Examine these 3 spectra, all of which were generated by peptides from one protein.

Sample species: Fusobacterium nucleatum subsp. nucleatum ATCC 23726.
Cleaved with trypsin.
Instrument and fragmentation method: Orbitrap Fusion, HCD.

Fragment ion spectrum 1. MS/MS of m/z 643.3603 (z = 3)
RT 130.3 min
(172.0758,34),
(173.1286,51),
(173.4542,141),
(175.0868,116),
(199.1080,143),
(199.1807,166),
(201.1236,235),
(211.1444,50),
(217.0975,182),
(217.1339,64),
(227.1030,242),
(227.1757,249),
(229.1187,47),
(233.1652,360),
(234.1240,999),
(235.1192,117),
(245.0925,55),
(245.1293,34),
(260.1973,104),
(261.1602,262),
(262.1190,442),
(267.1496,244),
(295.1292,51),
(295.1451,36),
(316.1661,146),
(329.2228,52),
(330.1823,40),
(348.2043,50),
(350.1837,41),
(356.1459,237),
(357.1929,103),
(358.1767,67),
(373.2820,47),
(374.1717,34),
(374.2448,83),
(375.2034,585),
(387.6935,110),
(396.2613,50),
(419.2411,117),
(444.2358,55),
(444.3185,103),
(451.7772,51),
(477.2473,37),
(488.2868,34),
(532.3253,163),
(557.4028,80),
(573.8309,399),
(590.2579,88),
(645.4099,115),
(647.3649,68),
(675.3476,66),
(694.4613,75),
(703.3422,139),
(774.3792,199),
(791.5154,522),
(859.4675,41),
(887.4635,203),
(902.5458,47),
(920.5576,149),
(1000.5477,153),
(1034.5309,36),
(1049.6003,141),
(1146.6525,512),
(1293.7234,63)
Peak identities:
- 260.1973: y2
- 373.2820: y3
- 444.3185: y4
- 557.4028: y5
- 694.4613: y6
- 791.5154: y7
- 396.2613: y7 2+
- 920.5576: y8
- 1049.6003: y9
- 1146.6525: y10
- 573.8309: y10 2+
- 1293.7234: y11
- 647.3649: y11 2+
- 262.1190: b2
- 375.2034: b3
- 488.2868: b4
- 902.5458: y8-H2O
- 451.7772: y8-H2O 2+
- 245.0925: b2-NH3
- 357.1929: b3-H2O
- 358.1767: b3-NH3
- 234.1240: a2
- 199.1080: internal-PE-CO
- 199.1807: internal-LL-CO
- 217.1339: internal-FP-CO
- 227.1030: internal-PE
- 227.1757: internal-LL
- 233.1652: internal-FL-CO
- 235.1192: internal-PH
- 245.1293: internal-FP
- 261.1602: internal-FL
- 267.1496: internal-FF-CO
- 295.1451: internal-FF
- 348.2043: internal-PHL
- 356.1459: internal-PEE
- 374.1717: internal-FPE
- 374.2448: internal-FLL
- 419.2411: internal-PHLA
- 477.2473: internal-EPHL
- 532.3253: internal-PHLAL
- 590.2579: internal-PEEPH
- 645.4099: internal-PHLALL
- 703.3422: internal-PEEPHL
Shortlist:
1. NFLLFFPEEPHLALLK 99%

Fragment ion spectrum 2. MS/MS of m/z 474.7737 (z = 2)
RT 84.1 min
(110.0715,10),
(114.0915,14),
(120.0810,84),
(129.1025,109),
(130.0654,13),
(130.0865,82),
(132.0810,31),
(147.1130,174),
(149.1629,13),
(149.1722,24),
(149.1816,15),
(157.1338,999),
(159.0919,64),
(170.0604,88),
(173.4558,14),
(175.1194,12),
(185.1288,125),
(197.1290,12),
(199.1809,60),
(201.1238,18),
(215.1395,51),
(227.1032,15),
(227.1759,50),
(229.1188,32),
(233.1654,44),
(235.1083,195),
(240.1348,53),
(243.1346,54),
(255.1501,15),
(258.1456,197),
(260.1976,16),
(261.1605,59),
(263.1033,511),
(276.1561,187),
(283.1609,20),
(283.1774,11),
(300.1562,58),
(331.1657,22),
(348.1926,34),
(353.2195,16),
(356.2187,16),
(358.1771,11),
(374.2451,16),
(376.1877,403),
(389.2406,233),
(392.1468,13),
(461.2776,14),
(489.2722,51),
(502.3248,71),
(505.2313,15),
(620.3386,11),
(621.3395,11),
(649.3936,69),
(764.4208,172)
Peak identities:
- 147.1130: y1
- 276.1561: y2
- 389.2406: y3
- 502.3248: y4
- 649.3936: y5
- 764.4208: y6
- 185.1288: b2
- 300.1562: b3
- 129.1025: y1-H2O
- 130.0865: y1-NH3
- 258.1456: y2-H2O
- 157.1338: a2
- 199.1809: internal-II-CO
- 201.1238: internal-ID-CO
- 215.1395: internal-IE-CO
- 227.1759: internal-II
- 229.1188: internal-ID
- 233.1654: internal-FI-CO
- 235.1083: internal-DF-CO
- 243.1346: internal-IE
- 261.1605: internal-FI
- 263.1033: internal-DF
- 356.2187: internal-IIE
- 374.2451: internal-FII
- 376.1877: internal-IDF
- 489.2722: internal-IDFI
- 120.0810: imm F
Shortlist:
1. AIDFIIEK 99%

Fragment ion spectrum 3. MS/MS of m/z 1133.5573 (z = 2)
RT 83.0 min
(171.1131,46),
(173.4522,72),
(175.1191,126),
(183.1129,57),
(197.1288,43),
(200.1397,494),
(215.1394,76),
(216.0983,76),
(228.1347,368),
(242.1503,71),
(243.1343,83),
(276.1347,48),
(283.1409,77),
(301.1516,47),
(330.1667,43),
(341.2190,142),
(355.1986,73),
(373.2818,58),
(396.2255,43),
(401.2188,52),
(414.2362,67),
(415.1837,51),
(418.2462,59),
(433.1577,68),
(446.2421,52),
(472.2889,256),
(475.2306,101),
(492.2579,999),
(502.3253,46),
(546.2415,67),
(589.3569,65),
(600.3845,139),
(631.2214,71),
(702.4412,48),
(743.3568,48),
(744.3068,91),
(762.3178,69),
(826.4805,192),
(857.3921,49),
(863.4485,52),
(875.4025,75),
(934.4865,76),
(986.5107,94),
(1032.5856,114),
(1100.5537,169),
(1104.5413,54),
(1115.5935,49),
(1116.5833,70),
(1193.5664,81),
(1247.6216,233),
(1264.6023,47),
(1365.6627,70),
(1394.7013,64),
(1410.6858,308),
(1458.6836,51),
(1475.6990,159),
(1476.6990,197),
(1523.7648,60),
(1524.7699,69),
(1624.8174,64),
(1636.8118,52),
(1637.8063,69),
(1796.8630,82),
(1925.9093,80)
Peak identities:
- 175.1191: y1
- 472.2889: y4
- 600.3845: y5
- 826.4805: y7
- 986.5107: y8
- 1100.5537: y9
- 1247.6216: y10
- 1410.6858: y11
- 1523.7648: y12
- 1624.8174: y13
- 1796.8630: y15
- 1925.9093: y16
- 228.1347: b2
- 341.2190: b3
- 743.3568: b7
- 200.1397: a2
- 197.1288: internal-PV
- 215.1394: internal-TI
- 243.1343: internal-IE
- 330.1667: internal-DTI
- 355.1986: internal-PEK
- 415.1837: internal-IEGD
- 1524.7699: y12 isotope
Shortlist:
1. NIIEGDTIYFNC[Carbamidomethyl]PEKPVTR 90%
Apparently also in the isolation window: LGAFGLTEPNAGSDAGGTETTAVK [z=2] - b2 171.1131, b3 242.1503, b5 446.2421, y9 863.4485, y10 934.4865, y13 1193.5664, y14 1264.6023, b16 1458.6836, y16 1475.6990

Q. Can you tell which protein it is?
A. YhcH/YjgK/YiaL family protein (HMPREF0397_0898, D5RCG3).

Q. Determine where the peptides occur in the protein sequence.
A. AIDFIIEK (26-33), NIIEGDTIYFNCPEKPVTR (43-61), NFLLFFPEEPHLALLK (124-139).

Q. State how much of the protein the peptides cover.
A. Out of 155 residues, 43; that is 28%.